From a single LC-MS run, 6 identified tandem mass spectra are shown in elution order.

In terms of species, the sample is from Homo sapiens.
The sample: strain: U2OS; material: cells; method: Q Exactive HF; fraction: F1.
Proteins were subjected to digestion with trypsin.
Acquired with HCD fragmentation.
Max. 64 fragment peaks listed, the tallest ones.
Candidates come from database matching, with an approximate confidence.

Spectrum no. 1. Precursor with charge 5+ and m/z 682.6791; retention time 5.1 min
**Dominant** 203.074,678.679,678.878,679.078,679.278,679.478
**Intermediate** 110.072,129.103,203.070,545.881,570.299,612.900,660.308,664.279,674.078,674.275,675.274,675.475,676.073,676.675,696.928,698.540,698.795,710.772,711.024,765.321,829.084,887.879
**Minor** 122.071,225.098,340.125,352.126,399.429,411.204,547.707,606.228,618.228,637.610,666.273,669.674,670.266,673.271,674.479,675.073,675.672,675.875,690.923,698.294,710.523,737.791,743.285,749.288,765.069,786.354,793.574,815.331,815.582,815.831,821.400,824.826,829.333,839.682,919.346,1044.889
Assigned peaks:
imm(H): 110.072
y1-H2O: 129.103
b2: 225.098
b3: 340.125
y8++: 411.204
y6: 570.299
b5: 606.228
y17+++: 637.610
y12++: 660.308
precursor-H2O^5: 679.078
precursor-NH3^5: 679.278
precursor-NH3^5 isotope: 679.478
b6: 743.285
y14++: 786.354
y8: 821.400
First choice: HSDHEHHSEHEHHSDHDHHSHHNHAASGK (0.90)

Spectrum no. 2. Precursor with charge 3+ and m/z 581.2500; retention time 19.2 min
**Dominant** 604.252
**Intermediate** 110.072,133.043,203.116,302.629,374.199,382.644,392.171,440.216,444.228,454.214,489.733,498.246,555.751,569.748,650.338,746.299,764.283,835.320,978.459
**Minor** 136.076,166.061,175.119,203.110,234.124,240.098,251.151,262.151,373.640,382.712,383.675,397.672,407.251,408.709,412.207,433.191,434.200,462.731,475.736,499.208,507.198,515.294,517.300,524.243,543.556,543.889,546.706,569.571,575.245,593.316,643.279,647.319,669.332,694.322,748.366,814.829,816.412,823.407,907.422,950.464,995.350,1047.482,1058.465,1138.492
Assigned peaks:
imm(H): 110.072
imm(C(cam)): 133.043
y1: 175.119
b2: 251.151
y5++: 302.629
y6-H2O++: 373.640
b7++: 374.199
y6++: 382.644
y3: 392.171
b3: 407.251
b8++: 454.214
b9++: 489.733
y4: 507.198
y14+++: 543.556
y9++: 546.706
b10++: 569.748
precursor-H2O+++: 575.245
b5: 593.316
y5: 604.252
b6: 650.338
y13++: 746.299
y6: 764.283
y14++: 814.829
y7: 835.320
b8: 907.422
a9: 950.464
b9: 978.459
y8: 995.350
b10: 1138.492
First choice: LHRGEGPC[+57.0215]AC[+57.0215]PDC[+57.0215]GR (0.99)

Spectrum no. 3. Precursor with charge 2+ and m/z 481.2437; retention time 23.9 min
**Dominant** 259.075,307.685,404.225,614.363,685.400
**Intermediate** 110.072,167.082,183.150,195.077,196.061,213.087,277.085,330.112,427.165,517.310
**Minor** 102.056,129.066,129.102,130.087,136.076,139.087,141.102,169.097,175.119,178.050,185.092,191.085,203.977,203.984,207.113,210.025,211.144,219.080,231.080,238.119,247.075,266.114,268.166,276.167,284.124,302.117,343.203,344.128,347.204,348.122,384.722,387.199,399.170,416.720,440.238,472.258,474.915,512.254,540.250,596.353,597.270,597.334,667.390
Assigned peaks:
a1: 102.056
internal GA: 129.066
internal AP-CO: 141.102
internal AP: 169.097
y1: 175.119
internal PL-CO: 183.150
internal M[+15.9949]A-CO: 191.085
internal PL: 211.144
b2-CH4SO: 213.087
internal M[+15.9949]A: 219.080
b2-H2O: 259.075
internal PLG: 268.166
y2: 276.167
b2: 277.085
b3-CH4SO: 284.124
y6++: 307.685
b3-H2O: 330.112
y7++: 343.203
y3: 347.204
b3: 348.122
y8-CH4SO++: 384.722
y4-NH3: 387.199
y4: 404.225
y8++: 416.720
b4-H2O: 427.165
y5: 517.310
b5-H2O: 540.250
y6-H2O: 596.353
b6-H2O: 597.270
y6-NH3: 597.334
y6: 614.363
y7-H2O: 667.390
y7: 685.400
First choice: EM[+15.9949]APLGATR (0.99)

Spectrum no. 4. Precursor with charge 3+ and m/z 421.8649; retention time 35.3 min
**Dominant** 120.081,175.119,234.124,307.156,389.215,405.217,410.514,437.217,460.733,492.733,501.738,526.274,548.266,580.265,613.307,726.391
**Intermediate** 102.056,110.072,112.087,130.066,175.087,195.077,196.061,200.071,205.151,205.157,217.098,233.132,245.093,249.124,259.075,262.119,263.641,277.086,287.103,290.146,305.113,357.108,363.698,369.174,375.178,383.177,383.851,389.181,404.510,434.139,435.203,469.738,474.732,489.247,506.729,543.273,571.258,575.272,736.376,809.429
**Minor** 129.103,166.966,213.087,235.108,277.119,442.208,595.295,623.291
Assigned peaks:
imm(E): 102.056
imm(H): 110.072
imm(R-NH3): 112.087
imm(F): 120.081
y1: 175.119
a2: 234.124
b2-NH3: 245.093
internal FE-CO: 249.124
internal EM[+15.9949]-H2O: 259.075
b2: 262.119
y4++: 263.641
internal EM[+15.9949]: 277.086
internal FE: 277.119
y2: 290.146
y5++: 307.156
y6++: 363.698
y9+++: 383.851
y3: 389.215
y7-CH4SO++: 405.217
y7++: 437.217
y8-CH4SO++: 469.738
y8-H2O++: 492.733
y8++: 501.738
y4: 526.274
y9-CH4SO++: 543.273
y9++: 575.272
y5-H2O: 595.295
y5: 613.307
y6: 726.391
y7-CH4SO: 809.429
First choice: NFEM[+15.9949]LSHVDR (0.99)

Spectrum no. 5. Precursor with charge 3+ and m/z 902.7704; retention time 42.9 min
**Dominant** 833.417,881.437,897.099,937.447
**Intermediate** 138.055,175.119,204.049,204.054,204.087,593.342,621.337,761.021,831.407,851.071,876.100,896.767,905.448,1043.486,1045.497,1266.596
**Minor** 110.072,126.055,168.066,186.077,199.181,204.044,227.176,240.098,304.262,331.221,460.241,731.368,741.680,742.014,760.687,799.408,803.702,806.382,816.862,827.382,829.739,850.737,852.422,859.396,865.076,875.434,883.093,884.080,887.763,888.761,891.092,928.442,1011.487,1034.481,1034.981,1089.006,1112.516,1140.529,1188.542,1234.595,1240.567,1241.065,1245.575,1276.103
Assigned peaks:
imm(H): 110.072
y1: 175.119
a2: 199.181
b2: 227.176
y2: 331.221
a6: 593.342
b6: 621.337
y11++: 731.368
y13-CH4SO++: 799.408
y20+++: 803.702
y21+++: 827.382
y13++: 831.407
b8: 833.417
y22+++: 865.076
precursor-CH4SO+++: 881.437
precursor-H2O+++: 896.767
precursor-NH3+++: 897.099
y15-CH4SO++: 905.448
y15-H2O++: 928.442
y15++: 937.447
y17-CH4SO++: 1011.487
y17-H2O++: 1034.481
y17-NH3++: 1034.981
y17++: 1043.486
b10: 1045.497
y19++: 1140.529
b21++: 1188.542
y21++: 1240.567
y21++ isotope: 1241.065
b12: 1245.575
b22++: 1266.596
First choice: LLAEGHPDPDAELQRM[+15.9949]EQEAERR (0.90)

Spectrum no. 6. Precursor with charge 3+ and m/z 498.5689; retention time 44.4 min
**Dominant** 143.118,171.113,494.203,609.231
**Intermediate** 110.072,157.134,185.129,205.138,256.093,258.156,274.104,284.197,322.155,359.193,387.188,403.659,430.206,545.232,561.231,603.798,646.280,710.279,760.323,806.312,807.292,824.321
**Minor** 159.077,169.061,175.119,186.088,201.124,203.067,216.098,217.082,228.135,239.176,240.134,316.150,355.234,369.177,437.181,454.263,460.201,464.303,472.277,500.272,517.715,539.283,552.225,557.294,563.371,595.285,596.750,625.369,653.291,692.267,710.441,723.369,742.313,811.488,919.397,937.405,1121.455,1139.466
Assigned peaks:
a2: 143.118
internal LA-CO: 157.134
internal AS: 159.077
b2: 171.113
y1: 175.119
internal LA: 185.129
internal SD: 203.067
internal NT: 216.098
internal TD: 217.082
internal LN: 228.135
internal ASD-H2O: 256.093
y2-CH4SO: 258.156
internal ASD: 274.104
b3: 284.197
internal SDL: 316.150
y2: 322.155
b4: 355.234
internal LASD: 387.188
y7-H2O++: 403.659
y4-CH4SO: 430.206
y3: 437.181
y8-H2O++: 460.201
y4: 494.203
y9-H2O++: 517.715
b6-H2O: 539.283
y5-CH4SO: 545.232
b6: 557.294
y10-H2O++: 561.231
y11-H2O++: 596.750
y5: 609.231
y6-CH4SO: 646.280
y12-H2O++: 653.291
y6-H2O: 692.267
y6: 710.279
y7-CH4SO: 760.323
y7-H2O: 806.312
y7-NH3: 807.292
y7: 824.321
y8-H2O: 919.397
y8: 937.405
y10-H2O: 1121.455
y10: 1139.466
First choice: GLLASDLNTDGDM[+15.9949]R (0.99)